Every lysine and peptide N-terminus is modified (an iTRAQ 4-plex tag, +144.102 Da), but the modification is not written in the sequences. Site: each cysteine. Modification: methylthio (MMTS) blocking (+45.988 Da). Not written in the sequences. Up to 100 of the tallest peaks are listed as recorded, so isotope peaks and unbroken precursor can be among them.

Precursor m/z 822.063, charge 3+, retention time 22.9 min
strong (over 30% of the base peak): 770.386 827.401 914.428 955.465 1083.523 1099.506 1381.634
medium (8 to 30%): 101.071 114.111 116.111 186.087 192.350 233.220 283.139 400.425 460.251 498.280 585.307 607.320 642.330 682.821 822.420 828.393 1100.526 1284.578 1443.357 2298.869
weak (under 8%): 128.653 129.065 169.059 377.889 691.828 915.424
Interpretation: PQQSGQGQQPGQGQSGYFPTSR
Confidence: high
Also possible: none in contention
Mods: only the fixed ones; Elemental formula: C101[13C]3H158N33[15N]O36; Matched intensity: 78%; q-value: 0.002; Cleavage: one end was not made by the enzyme
Labelled peaks: 101.071 immonium Q | 114.111 reporter ion | 116.111 reporter ion | 186.087 int(GQ) | 283.139 int(QPG) | 460.251 y4 | 498.280 b3 | 585.307 b4 | 607.320 y5 | 642.330 b5 | 682.821 y13-NH3²⁺ | 770.386 b6 | 827.401 b7 | 914.428 y8 | 915.424 y8+i | 955.465 b8 | 1083.523 b9 | 1099.506 y10 | 1284.578 y12 | 1381.634 y13

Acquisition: Species in the dataset: Triticum aestivum and Triticum turgidum subsp. durum. Enzyme: trypsin. Measured on Q Exactive HF.